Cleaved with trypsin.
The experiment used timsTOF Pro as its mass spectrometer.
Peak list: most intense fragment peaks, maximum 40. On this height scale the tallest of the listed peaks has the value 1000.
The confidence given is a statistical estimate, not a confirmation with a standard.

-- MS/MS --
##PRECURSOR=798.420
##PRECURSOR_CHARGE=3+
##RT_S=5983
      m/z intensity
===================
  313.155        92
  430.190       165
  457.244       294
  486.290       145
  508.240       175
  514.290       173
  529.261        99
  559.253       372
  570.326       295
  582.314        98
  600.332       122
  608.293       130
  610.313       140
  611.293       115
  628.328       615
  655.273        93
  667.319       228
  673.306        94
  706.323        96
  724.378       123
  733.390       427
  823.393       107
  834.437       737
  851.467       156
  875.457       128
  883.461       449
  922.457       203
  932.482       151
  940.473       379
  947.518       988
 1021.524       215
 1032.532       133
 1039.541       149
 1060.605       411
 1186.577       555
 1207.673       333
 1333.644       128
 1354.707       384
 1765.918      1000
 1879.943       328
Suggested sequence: VVDSLNPNTVM[Oxidation]FLLTYIYFK
Conf.: 99%
Elemental formula: C114H173N23O31S
Monoisotopic mass: 2392.2389 Da
Cleavages seen: 11 of 19
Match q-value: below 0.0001
Fragment annotation:
y3 457.244
y4 570.326
y5 733.390
y6 834.437
y7 947.518
y8 1060.605
y9 1207.673
y10 1354.707
y14 1765.918
y14^2 883.461
y15 1879.943
b5 514.290
b6 628.328
b9 940.473
b10 1039.541
b11 1186.577
b12 1333.644
y14-CH4SO^2 851.467
b6-H2O 610.313
b9-H2O 922.457
b10-H2O 1021.524
a5 486.290
a6 600.332
internal-DSLN 430.190
internal-PNTVM[Oxidation] 559.253
internal-PNTVM[Oxidation]F 706.323